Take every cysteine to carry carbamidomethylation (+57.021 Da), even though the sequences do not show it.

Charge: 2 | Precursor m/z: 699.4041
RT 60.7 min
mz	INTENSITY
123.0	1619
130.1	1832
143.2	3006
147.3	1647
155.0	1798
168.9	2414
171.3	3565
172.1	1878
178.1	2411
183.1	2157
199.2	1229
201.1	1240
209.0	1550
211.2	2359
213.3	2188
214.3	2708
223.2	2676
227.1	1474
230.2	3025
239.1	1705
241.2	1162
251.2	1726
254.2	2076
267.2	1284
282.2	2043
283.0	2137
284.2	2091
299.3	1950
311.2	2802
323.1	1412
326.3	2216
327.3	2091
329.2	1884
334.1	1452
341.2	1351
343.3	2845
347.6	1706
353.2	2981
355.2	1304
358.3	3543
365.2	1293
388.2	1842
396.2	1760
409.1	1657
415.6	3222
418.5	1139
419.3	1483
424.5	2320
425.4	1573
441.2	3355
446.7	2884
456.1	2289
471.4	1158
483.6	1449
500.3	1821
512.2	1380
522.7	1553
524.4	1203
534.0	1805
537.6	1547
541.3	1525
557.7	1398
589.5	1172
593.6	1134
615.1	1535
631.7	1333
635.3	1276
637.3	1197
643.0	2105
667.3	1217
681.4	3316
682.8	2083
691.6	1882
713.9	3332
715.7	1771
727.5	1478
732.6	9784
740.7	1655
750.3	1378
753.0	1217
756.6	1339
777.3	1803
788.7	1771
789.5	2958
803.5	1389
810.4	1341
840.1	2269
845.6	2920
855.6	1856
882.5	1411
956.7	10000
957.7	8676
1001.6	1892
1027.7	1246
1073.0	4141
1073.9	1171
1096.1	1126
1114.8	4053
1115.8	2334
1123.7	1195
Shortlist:
  AVLSAPAGTAIVEAK 99%
Chemical formula: C62H108N16O20 | Calculated monoisotopic mass: 1396.7926 Da | Precursor error: +0.8 ppm | Explained intensity: 17% | Backbone bonds with an ion: 6 of 14 | From protein: Organic solvent tolerance-like N-terminal domain-containing protein (DR_2319, Q9RS08) | Species: Deinococcus radiodurans | Precursor neutral mass: 1396.794 Da
Matched peaks: [(147.3, "y1"), (788.7, "y8"), (956.7, "y10"), (1027.7, "y11"), (1114.8, "y12"), (171.3, "b2"), (353.2, "b4-H2O"), (424.5, "b5-H2O"), (143.2, "a2"), (343.3, "a4"), (1115.8, "y12 iso1")]

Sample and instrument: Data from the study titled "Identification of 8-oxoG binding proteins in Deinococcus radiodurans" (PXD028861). The sample was taken from Deinococcus radiodurans R1 = ATCC 13939 = DSM 20539. Experimental condition: strain: R1 (ATCC 13939); material: whole-cell lysate; genotype: wild type; treatment: 8-oxoG-modified RNA bait; medium: TGY; time: harvested at OD600 0.8; extract: RNA affinity pull-down eluate. Proteolysis: trypsin. These are HCD spectra. Low-resolution MS/MS; allow 0.5 m/z on fragment masses.